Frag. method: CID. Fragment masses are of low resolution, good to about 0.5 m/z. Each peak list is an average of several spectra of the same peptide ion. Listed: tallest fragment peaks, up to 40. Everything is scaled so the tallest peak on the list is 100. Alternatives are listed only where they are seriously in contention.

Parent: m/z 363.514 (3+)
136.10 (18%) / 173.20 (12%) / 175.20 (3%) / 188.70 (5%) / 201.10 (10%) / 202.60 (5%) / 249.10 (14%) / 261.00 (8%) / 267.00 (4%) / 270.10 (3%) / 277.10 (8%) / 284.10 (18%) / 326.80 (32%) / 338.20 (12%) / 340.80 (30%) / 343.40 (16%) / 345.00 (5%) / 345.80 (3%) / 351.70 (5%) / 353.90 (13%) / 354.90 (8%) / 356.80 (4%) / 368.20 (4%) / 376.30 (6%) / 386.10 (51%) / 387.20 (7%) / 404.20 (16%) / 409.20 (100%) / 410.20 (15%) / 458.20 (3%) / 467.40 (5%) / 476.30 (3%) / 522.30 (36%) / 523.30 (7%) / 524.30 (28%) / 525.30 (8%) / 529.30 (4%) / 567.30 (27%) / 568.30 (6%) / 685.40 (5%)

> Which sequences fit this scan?
HEHYLAYR
Estimated confidence: 99%

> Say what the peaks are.
136.10 immonium Y, 175.20 y_1+, 202.60 b_3++, 249.10 b_2-H2O+, 267.00 b_2+, 284.10 b_4++, 338.20 y_2+, 340.80 b_5++, 343.40 y_5++, 386.10 b_3-H2O+, 387.20 b_3-H2O+ isotope, 404.20 b_3+, 409.20 y_3+, 410.20 y_3+ isotope, 476.30 y_7++, 522.30 y_4+, 523.30 y_4+ isotope, 567.30 b_4+, 568.30 b_4+ isotope, 685.40 y_5+

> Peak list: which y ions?
y1, y2, y3, y4, y5 and y7.

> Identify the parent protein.
Sterol 24-C-methyltransferase erg6 (erg6, O14321), residues 112 to 119.

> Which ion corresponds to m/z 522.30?
The ion y_4+ accounts for m/z 522.30: the last 4 residues (LAYR), charge 1+.